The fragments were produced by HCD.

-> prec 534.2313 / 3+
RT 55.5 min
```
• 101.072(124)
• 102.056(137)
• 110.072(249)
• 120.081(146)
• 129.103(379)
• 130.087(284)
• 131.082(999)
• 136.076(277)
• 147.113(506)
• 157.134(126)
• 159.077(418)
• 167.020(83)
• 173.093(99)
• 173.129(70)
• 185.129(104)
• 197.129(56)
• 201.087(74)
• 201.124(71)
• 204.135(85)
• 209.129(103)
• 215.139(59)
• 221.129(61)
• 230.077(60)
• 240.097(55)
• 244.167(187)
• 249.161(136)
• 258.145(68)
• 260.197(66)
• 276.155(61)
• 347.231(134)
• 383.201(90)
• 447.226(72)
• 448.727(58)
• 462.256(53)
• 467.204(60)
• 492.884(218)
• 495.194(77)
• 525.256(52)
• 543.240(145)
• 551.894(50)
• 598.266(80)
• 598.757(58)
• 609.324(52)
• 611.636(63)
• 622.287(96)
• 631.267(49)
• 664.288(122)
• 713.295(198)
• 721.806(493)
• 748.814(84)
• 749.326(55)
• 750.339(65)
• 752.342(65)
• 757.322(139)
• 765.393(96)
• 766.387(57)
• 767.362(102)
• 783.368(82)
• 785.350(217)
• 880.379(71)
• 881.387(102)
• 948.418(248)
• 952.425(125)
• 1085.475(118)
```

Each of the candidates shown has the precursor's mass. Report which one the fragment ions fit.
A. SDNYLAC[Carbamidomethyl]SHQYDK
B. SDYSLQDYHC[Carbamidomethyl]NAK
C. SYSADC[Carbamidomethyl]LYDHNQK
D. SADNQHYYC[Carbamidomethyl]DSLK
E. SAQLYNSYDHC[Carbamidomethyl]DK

D = SADNQHYYC[Carbamidomethyl]DSLK. Number of matched b and y ions: 3 for A, 2 for B, 2 for C, 13 for D and 4 for E.

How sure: very high
Identified fragments: 131.08 a2, 147.11 y1, 721.81 y11²⁺, 159.08 b2, 129.10 y1-H2O, 130.09 y1-NH3, 136.08 imm(Y), 110.07 imm(H), 948.42 y7, 785.35 y6, 713.30 y11-NH3²⁺, 543.24 y8²⁺, 757.32 y12²⁺, 347.23 y3, 101.07 imm(Q), 664.29 y10²⁺, 1085.48 y8, 622.29 y5, 748.81 y12-NH3²⁺, 598.27 y9-H2O²⁺, 495.19 int(DNQH), 201.12 int(SL), 173.13 int(SL-CO), 260.20 y2, 230.08 int(DN), 598.76 y9-NH3²⁺, 462.26 y4